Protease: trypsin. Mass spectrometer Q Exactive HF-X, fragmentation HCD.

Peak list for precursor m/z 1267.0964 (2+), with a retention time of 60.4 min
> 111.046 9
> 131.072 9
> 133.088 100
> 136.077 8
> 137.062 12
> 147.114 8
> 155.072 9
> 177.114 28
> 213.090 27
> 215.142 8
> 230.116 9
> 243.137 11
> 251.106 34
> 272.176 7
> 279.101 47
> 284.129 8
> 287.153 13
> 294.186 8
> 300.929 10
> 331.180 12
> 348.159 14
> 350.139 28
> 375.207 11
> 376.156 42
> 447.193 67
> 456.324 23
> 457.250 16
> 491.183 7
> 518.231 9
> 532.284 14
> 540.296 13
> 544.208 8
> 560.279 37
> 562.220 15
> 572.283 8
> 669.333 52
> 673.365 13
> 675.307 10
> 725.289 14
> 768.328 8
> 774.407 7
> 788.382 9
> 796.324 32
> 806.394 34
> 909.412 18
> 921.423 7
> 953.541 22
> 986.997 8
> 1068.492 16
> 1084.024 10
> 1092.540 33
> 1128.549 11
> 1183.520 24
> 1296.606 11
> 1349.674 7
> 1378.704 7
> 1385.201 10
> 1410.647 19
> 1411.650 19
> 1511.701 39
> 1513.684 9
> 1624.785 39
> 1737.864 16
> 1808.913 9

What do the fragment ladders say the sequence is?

Precursor record: m/z 1267.0964 | charge 2+ | neutral mass 2532.178 Da.

y series from the C-terminal end, starting value H2O + H+ (19.018):
y1 147.114: +128.096 = K
y2 294.186: +147.072 = F
y3 457.250: +163.064 = Y
y4 572.283: +115.033 = D
y5 669.333: +97.050 = P
y6 806.394: +137.061 = H
y7 921.423: +115.029 = D
y8 1068.492: +147.069 = F
y9 1183.520: +115.028 = D
y10 1296.606: +113.086 = L/I
y11 1410.647: +114.041 = N
y12 1511.701: +101.054 = T
y13 1624.785: +113.084 = L/I
y14 1737.864: +113.079 = L/I
y15 1808.913: +71.049 = A
Between the last y ion and the whole peptide (MH+): 724.27 = a gap, not read here

From the N-terminus, the b series, with one proton (1.007) as its origin:
b2 279.101: +278.094 = tentatively D + Y, or F + M, or M + M(+15.99), order unknown
b3 350.139: +71.038 = A
b4 447.193: +97.054 = P
b5 562.220: +115.027 = D
b6 725.289: +163.069 = Y
b7 796.324: +71.035 = A
b8 909.412: +113.088 = L/I

What the steps support is [gap 278.094]APDYALLTNLDFDHPDYFK; they leave the rest open. L = Leu or Ile.

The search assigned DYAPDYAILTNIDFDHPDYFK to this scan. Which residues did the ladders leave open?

The gap of 278.094 is DY, calculated 278.090.
Peptide mass: 2532.149 Da (calculated).

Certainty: almost certain, 99%
Marked peaks: immonium Y 136.08; y1 147.11; internal PD 213.09; internal LT 215.14; a2 251.11; b2 279.10; internal APD 284.13; y2 294.19; b3 350.14; internal PDY 376.16; b4 447.19; y3 457.25; b5-H2O 544.21; internal PDYAI 560.28; b5 562.22; y4 572.28; y5 669.33; internal PDYAIL 673.37; b6 725.29; a7 768.33; y6-H2O 788.38; b7 796.32; y6 806.39; b8 909.41; y7 921.42; y8 1068.49; y18-NH3 2+ 1084.02; y18 2+ 1092.54; y9 1183.52; y10 1296.61; y11 1410.65; y11 iso1 1411.65; y12 1511.70; y13 1624.79; y14 1737.86; y15 1808.91